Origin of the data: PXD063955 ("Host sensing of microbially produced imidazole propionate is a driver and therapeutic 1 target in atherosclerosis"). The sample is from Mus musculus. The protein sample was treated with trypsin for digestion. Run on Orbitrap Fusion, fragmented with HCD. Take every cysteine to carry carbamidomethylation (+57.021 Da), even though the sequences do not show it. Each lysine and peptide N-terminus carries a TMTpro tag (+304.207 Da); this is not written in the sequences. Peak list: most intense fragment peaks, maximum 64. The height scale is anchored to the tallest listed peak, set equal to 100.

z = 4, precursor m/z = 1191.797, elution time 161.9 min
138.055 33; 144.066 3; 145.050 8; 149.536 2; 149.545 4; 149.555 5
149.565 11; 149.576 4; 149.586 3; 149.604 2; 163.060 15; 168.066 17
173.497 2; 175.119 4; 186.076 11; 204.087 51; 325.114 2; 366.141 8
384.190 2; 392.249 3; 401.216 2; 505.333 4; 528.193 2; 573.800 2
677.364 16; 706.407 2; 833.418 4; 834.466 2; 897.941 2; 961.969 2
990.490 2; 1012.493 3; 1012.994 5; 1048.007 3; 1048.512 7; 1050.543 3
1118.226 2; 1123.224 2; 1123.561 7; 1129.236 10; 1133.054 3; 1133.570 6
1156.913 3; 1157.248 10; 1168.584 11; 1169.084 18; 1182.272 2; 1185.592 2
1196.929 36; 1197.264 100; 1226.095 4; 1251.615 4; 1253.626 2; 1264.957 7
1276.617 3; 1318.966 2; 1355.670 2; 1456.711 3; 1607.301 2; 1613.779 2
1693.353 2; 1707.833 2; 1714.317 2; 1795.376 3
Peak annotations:
ion	m/z
Y1+++ 13C	1197.264
ox HexNAc	204.087
Y1+++	1196.929
ox HexNAc fragment	138.055
y(20)++ 13C	1169.084
ox HexNAc-2H2O	168.066
y(5)	677.364
ox HexNAc-H2O	186.076
y(20)++	1168.584
Y0+++	1129.236
ox HexHexNAc	366.141
y(16)++ 13C	1012.994
y(21)++	1226.095
y(1)	175.119
y(13)++	833.418
b(2)	505.333
ox HexNAc fragment	144.066
b(1)	392.249
y(16)++	1012.493
y(19)++	1133.054
y(22)++	1276.617
b(7)	1050.543
y(17)++	1048.007
y(14)++	897.941
y(9)++	573.800
y(8)	990.490
y(3)-NH3	384.190
y(3)	401.216
y(15)++	961.969
b(4)	706.407
Y0++	1693.353
b(5)	834.466
ox Hex2HexNAc	528.193
Peptide call: SLSN(+1378.48)QTDAGLATQENLYERPTDYLPER, probable, 90%
Mods: an N-glycan of composition HexNAc2Hex6 on N4
Chemical formula: C191[13C]7H316N40[15N]2O92
Monoisotopic mass: 4763.1515 Da
Matched intensity: 75%
Bond coverage: 17 of 26
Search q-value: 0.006
From protein: Prolyl 4-hydroxylase subunit alpha-2 (P4ha2, Q60716)
Protein positions: 263-289
Taxon: Mus musculus
Observed mass: 4763.159 Da
Stretches of unproven order: S3-N4, G9-L10, N15-E18, P20-D22, Y23-L24, P25-E26